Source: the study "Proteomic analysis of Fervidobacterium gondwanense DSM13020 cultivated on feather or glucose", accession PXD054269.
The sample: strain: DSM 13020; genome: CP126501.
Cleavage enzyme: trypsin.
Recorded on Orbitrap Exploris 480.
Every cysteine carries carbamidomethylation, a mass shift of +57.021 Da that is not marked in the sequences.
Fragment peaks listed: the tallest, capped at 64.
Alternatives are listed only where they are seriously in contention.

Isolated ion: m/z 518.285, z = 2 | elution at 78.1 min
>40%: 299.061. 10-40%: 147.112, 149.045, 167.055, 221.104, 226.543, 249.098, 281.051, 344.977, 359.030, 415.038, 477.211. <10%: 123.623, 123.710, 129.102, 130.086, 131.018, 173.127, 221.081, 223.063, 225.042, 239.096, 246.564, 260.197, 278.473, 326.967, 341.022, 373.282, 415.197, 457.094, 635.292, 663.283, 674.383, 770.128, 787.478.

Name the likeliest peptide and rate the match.
[Gln->pyro-Glu]-QHLDWLIK
Assignment confidence: 99%

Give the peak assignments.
{"y1-H2O": 129.102, "y1-NH3": 130.086, "y1": 147.112, "a2": 221.104, "b2": 249.098, "y2": 260.197, "y3": 373.282, "int LDW": 415.197, "b4": 477.211, "a5": 635.292, "b5": 663.283, "y5": 674.383, "y6": 787.478}